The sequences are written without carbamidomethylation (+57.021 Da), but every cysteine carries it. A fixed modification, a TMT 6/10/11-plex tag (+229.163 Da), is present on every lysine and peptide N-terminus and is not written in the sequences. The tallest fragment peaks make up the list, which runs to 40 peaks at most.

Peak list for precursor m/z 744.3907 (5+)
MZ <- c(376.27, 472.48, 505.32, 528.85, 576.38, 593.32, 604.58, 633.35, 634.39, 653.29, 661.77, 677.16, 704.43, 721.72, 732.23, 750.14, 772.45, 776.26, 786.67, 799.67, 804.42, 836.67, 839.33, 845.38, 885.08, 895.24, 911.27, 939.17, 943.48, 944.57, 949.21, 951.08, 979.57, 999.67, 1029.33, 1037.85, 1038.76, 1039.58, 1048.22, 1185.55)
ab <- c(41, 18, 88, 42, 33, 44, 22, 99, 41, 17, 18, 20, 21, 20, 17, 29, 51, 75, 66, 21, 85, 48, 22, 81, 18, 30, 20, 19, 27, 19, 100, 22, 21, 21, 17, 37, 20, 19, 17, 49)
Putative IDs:
1. EVELNELEPEKQPM(+15.99)NAASGAAMSLAGAEK: 0.50
2. EVELNELEPEKQPMNAASGAAM(+15.99)SLAGAEK: 0.40
The doubt is over which residue is modified.
From protein: Amino acid transporter heavy chain SLC3A2 (SLC3A2, P08195)
Residues: 112-140
Protein's organism: Homo sapiens
Precursor neutral mass: 3716.917 Da
Peak assignments, taking the likeliest candidate: 949.21 -> b12 2+ | 633.35 -> y4 | 505.32 -> y2 | 845.38 -> y21 3+ | 1185.55 -> b8 | 376.27 -> y1 | 634.39 -> y4 13C | 576.38 -> y3 | 943.48 -> b6 | 704.43 -> y5 | 911.27 -> y17 2+ | 944.57 -> b6 13C | 472.48 -> b6 2+ | 885.08 -> b11 2+ | 732.23 -> y14 2+

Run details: Sample organism: Homo sapiens. Experimental condition: fraction: 18. Protease used: trypsin. Acquisition details: instrument Orbitrap Fusion Lumos, fragmentation CID. Fragments were measured at unit resolution, so match them within 0.5 m/z.